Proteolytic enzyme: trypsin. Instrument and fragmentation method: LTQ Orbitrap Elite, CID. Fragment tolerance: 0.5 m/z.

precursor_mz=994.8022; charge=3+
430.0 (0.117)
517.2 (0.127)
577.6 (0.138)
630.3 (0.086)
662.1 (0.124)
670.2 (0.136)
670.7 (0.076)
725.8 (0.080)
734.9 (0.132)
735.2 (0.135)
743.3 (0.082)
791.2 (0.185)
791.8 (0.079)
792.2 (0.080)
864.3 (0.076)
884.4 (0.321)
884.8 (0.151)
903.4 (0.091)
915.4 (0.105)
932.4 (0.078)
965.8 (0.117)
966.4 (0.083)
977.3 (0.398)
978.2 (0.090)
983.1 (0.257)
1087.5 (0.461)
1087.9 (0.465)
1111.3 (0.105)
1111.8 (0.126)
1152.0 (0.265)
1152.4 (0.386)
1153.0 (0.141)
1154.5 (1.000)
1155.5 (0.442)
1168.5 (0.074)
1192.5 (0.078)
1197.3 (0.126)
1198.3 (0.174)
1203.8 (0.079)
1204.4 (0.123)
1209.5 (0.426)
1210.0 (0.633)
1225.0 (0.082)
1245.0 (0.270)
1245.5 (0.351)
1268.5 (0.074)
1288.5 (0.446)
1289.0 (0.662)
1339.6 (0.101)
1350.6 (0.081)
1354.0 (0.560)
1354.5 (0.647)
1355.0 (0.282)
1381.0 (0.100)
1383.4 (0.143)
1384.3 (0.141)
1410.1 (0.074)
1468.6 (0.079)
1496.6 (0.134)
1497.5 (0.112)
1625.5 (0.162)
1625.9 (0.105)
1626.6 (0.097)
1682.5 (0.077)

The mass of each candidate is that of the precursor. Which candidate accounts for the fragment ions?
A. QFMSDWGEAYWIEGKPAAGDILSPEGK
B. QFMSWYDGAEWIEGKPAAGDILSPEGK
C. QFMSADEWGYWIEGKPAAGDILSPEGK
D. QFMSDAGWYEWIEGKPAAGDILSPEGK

The answer is C. The b and y ions that match come to 17 for A, 17 for B, 20 for C and 17 for D.

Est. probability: 0.99
Fragment matches: 430.0 y8++ or y4 | 517.2 y5 | 630.3 y6 | 670.2 y14++ | 735.2 y15++ | 743.3 y7 | 791.8 y16++ | 884.4 y17++ | 903.4 y25+++ | 915.4 y9 or b15++ | 965.8 y18++ | 977.3 b8-H2O | 978.2 b8-H2O isotope | 1087.9 y20++ | 1152.4 y21++ | 1154.5 y12 | 1155.5 y12 isotope | 1210.0 y22++ | 1245.5 y23++ | 1289.0 y24++ | 1339.6 y14 | 1354.5 y25++ | 1383.4 b11-H2O | 1384.3 b11-H2O isotope | 1468.6 y15 | 1496.6 b12-H2O | 1497.5 b12-H2O isotope